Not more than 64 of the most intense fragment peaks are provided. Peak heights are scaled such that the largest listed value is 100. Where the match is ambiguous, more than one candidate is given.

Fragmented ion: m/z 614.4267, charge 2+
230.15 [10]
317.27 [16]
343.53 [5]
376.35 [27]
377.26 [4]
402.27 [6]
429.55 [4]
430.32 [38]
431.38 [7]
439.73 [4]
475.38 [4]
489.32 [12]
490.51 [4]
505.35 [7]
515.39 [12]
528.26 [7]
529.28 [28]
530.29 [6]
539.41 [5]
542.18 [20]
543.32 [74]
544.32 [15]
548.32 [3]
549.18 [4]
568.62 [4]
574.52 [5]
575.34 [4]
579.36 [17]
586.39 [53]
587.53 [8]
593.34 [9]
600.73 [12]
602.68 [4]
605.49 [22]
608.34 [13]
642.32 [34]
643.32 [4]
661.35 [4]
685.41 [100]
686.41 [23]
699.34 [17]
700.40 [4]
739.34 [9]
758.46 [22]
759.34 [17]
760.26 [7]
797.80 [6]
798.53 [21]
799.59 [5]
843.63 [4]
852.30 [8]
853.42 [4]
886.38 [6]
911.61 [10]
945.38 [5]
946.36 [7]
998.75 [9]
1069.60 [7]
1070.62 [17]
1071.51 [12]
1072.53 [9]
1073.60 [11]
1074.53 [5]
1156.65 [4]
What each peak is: 317.27 = b1, 376.35 = y1, 377.26 = y1 13C, 402.27 = a2, 430.32 = b2, 431.38 = b2 13C, 489.32 = y2, 490.51 = y2 13C, 515.39 = a3, 543.32 = b3, 544.32 = b3 13C, 586.39 = y3, 587.53 = y3 13C, 605.49 = prec-H2O²⁺, 642.32 = b4, 643.32 = b4 13C, 685.41 = y4, 686.41 = y4 13C, 739.34 = b5, 798.53 = y5, 799.59 = y5 13C, 911.61 = y6
Suggested sequence: (tmt)-SLIVPLK(tmt)
Reliability: 0.50
Runners-up: (tmt)-SLLVPIK(tmt) (prob. 0.50)
I/L variants: identical fragment masses.
Precursor neutral mass: 1226.839 Da

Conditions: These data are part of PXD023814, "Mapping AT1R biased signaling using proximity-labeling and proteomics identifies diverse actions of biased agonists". The material is from Homo sapiens. Sample details: material: cells (streptavidin-enriched proximity-labeled proteins); genotype: doxycycline-inducible AT1R-APEX overexpression; extract: biotin-streptavidin enrichment; method: TMT multiplexed labeling, Orbitrap. Protease used: trypsin. Fragmentation mode: CID. Fragments were measured at unit resolution, so match them within 0.5 m/z.